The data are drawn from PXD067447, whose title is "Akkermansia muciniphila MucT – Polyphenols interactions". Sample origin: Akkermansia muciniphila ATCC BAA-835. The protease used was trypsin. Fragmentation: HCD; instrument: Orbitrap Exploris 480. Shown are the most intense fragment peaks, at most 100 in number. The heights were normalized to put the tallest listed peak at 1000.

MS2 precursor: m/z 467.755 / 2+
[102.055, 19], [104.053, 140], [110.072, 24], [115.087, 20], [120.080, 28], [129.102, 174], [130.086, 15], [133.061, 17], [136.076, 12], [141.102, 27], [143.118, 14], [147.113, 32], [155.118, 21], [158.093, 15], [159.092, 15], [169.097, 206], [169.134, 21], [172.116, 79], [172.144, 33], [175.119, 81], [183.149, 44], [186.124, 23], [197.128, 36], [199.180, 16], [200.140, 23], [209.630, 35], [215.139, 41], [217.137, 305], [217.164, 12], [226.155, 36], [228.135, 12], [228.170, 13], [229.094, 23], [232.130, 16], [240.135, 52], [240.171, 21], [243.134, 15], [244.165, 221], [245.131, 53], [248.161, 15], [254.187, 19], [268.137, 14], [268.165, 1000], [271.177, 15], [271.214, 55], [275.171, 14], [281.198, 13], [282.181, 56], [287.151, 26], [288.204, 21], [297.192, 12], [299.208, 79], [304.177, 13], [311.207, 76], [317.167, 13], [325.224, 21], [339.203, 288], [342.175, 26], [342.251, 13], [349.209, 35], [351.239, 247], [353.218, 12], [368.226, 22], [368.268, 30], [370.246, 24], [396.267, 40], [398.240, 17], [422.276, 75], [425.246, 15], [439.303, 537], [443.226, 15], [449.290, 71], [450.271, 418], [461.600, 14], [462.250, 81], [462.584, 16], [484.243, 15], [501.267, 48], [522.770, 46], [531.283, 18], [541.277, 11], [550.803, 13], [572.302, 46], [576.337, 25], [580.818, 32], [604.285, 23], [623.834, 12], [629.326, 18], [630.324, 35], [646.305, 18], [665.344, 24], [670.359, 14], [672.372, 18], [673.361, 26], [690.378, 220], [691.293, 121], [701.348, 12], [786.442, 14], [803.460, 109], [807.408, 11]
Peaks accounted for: y1 147.113 | y2 248.161 | y3 349.209 | y5 576.337 | y6 690.378 | y7 803.460 | b2 245.131 | y1-H2O 129.102 | y1-NH3 130.086 | y6-H2O 672.372 | y6-NH3 673.361 | y7-NH3 786.442 | a2 217.137 | imm. M 104.053
Top hit: MLNNLTTK - 0.99
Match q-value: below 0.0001
Protein: Chaperone protein ClpB (clpB, B2UQD4)
Species: Akkermansia muciniphila
Neutral mass: 933.495 Da
Stretches of unproven order: N4-L5